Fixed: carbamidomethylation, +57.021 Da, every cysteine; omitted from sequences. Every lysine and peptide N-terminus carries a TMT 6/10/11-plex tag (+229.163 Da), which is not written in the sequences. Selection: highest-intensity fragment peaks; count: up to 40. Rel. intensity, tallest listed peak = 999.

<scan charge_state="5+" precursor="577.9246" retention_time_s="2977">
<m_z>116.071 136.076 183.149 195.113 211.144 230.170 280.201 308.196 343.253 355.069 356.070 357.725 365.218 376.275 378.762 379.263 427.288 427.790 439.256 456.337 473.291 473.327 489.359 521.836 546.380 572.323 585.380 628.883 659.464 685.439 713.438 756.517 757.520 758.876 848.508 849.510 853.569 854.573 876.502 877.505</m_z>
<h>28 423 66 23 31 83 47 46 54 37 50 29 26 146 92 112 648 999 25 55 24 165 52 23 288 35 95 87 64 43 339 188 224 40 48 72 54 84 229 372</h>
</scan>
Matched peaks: 376.28 -> y1 +K, 473.33 -> y2 +P, 758.88 -> y11²⁺, 572.32 -> b3 +VEN, 521.84 -> b5²⁺ +LK, 628.88 -> b7²⁺ +DV, 230.17 -> tag ion
Proposed peptide: VENLKDVLSDEVDFDHVPK
How sure: 0.90
Could also be: none found
Chemical formula: C121[13C]12H212N27[15N]3O40 | Monoisotopic mass: 2884.5791 Da | Mass error: +2.6 ppm | Backbone bonds with an ion: 6 of 18 | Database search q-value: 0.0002 | Protein: HlyD family efflux transporter periplasmic adaptor subunit (DQK91_13225, A0A6P1ZES9) | Residues: 231-249 | Observed mass: 2884.587 Da | Residues whose order the peaks leave open: V1-N3, L4-K5, D6-V7, S9-V17
Apparently also in the isolation window: ILEQYPPIGIK (3+, m/z 577.03): 456.34 -> b2, 489.36 -> y2, 546.38 -> y3, 585.38 -> b3, 659.46 -> y4, 713.44 -> b4, 756.52 -> y5, 853.57 -> y6, 876.50 -> b5

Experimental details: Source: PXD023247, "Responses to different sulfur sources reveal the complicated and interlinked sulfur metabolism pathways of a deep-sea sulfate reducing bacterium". The sample material stems from Oceanidesulfovibrio marinus. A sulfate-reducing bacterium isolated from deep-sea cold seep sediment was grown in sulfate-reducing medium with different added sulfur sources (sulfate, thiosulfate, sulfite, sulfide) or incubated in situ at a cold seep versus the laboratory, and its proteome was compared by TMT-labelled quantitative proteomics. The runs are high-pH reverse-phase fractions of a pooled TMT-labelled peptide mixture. Recorded for this sample: run type: fraction series; strain: CS1; material: cells. The protease used was trypsin. Setup: Q Exactive Plus, HCD.